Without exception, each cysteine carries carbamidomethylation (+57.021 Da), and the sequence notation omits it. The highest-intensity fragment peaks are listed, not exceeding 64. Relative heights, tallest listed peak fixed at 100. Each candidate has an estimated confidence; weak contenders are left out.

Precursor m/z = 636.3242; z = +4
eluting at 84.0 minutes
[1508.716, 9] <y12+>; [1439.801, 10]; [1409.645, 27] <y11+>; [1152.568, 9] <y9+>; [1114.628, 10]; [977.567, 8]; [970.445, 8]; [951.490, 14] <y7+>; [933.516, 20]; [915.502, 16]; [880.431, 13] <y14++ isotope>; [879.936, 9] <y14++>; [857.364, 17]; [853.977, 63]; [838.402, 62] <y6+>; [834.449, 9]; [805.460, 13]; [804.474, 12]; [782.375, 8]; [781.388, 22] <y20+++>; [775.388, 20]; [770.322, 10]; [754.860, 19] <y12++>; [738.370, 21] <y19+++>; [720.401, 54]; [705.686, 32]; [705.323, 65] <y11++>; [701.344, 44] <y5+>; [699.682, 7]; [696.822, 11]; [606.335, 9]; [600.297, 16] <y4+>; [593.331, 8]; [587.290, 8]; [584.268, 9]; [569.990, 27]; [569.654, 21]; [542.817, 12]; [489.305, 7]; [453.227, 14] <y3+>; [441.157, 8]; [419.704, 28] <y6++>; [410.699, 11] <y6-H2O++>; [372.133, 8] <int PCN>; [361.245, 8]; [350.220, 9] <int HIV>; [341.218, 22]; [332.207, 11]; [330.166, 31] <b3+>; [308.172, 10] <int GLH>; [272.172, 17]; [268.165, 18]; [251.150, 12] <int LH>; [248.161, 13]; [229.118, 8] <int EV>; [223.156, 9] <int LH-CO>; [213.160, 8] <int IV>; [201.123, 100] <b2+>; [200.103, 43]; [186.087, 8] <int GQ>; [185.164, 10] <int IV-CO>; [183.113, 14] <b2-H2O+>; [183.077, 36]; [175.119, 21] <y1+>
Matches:
- SLEVGQGLHIVPCNSIHTFFMR 0.99
Modifications: only the fixed ones; Intensity explained: 51%; Backbone bonds with an ion: 12 of 21; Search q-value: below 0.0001; From protein: DUF192 domain-containing protein (MXAN_2045, Q1DAP9); Location: 36-57; Organism: Myxococcus xanthus

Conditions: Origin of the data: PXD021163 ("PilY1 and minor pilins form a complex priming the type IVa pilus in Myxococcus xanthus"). Species: Myxococcus xanthus DK 1622. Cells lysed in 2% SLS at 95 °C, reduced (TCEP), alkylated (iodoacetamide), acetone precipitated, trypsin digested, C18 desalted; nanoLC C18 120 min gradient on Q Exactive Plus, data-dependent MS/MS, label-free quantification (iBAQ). The proteins underwent trypsin digestion.